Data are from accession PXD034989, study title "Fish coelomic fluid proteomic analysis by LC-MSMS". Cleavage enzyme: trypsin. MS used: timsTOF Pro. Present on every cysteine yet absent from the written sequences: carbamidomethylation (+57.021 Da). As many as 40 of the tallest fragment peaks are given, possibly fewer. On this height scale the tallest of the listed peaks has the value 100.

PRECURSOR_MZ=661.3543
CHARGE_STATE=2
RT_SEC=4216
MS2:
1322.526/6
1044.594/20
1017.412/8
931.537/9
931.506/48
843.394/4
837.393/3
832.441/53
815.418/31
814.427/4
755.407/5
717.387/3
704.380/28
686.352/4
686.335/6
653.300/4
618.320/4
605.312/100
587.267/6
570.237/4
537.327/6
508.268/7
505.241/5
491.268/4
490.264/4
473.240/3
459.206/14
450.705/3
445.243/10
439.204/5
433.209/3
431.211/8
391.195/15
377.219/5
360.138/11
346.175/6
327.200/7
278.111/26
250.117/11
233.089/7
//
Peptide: YNIVQVPMMVK - firm
Calculated mass: 1320.6934 Da; Error: +0.5 ppm; Intensity explained: 75%; Cleavages seen: 6 of 10; Stretches of unproven order: Y1-N2, P7-M8, M9-K11
Fragment ions:
605.312 y5
832.441 y7
931.506 y8
815.418 y7-NH3
704.380 y6
278.111 b2
1044.594 y9
391.195 b3
459.206 int(VPMM)
360.138 int(PMM)
250.117 a2
327.200 int(NIV)
377.219 y3
618.320 b5
490.264 b4
473.240 b4-NH3
717.387 b6